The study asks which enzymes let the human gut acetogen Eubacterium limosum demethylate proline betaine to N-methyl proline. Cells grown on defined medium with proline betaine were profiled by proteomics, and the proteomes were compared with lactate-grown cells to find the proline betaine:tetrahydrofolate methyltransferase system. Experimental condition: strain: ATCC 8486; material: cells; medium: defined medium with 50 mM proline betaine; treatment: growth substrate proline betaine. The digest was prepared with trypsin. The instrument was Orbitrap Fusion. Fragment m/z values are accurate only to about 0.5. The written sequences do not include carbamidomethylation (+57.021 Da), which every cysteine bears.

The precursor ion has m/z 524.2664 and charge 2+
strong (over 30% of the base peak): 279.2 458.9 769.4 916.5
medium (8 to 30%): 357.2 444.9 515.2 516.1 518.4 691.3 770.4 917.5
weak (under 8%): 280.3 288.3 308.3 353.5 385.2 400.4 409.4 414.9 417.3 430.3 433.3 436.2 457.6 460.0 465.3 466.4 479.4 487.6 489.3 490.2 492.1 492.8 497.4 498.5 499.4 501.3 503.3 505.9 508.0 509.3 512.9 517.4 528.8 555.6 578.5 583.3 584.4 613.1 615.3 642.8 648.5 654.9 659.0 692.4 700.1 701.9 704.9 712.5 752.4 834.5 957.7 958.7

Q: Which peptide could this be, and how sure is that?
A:
1. RAEPEWFL - 95%

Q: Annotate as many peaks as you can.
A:
y2: 279.2
b3: 357.2
b4-H2O: 436.2
b7^2: 458.9
y3: 465.3
y3 13C: 466.4
parent-H2O^2: 515.2
b5: 583.3
b5 13C: 584.4
y5: 691.3
y5 13C: 692.4
b6: 769.4
b6 13C: 770.4
b7: 916.5
b7 13C: 917.5

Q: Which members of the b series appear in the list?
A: b3, b5, b6 and b7.

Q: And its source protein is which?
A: EFR1 family ferrodoxin (PTZ04_07515, A0ABT5UME7), residues 268 to 275; it is shared, with other genes numbering 2.

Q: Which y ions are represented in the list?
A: y2, y3 and y5.

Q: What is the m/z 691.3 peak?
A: m/z 691.3 is labelled y5, which refers to the last 5 residues (PEWFL), charge 1+.